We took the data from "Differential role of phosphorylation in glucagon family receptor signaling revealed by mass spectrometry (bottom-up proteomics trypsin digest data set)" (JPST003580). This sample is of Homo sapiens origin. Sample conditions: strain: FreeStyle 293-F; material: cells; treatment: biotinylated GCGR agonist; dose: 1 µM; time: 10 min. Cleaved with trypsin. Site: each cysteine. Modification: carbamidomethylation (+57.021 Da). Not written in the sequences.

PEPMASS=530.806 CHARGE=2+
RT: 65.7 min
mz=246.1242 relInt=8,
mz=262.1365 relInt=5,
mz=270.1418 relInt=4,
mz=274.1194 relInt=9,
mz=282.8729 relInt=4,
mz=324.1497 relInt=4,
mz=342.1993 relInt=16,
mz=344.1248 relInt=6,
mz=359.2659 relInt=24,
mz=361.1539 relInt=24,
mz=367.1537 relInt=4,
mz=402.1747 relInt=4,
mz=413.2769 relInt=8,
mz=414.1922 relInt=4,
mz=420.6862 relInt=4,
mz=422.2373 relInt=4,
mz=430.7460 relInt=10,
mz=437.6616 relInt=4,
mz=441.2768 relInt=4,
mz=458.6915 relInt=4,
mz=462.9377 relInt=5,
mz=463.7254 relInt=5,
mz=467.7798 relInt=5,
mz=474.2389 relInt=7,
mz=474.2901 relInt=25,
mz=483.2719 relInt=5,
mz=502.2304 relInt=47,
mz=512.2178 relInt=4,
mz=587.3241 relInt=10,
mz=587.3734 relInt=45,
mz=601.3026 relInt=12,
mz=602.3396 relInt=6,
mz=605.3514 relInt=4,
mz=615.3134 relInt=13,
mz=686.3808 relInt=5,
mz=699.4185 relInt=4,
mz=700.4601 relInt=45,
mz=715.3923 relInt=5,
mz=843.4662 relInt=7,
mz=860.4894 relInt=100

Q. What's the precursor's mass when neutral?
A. In daltons, 1059.597, from (m/z − 1.00728) × 2.

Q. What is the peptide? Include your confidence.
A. SLCLLDLVK
Match probability: 99%

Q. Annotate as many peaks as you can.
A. 860.4894 (y7); 502.2304 (internal CLLD); 700.4601 (y6); 587.3734 (y5); 474.2901 (y4); 361.1539 (b3); 359.2659 (y3); 342.1993 (internal LLD); 430.7460 (y7^2+); 587.3241 (b5); 274.1194 (internal LC); 474.2389 (b4); 843.4662 (y7-NH3); 422.2373 (y7-NH3^2+)

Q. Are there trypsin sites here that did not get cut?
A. None present.

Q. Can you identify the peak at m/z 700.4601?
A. The ion observed at m/z 700.4601 is y6. It represents the last 6 residues (LLDLVK), charge 1+.

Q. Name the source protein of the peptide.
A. DNA-dependent protein kinase catalytic subunit (PRKDC, P78527), residues 1162 to 1170.

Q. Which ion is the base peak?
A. m/z 860.4894: y7, the last 7 residues (CLLDLVK), charge 1+.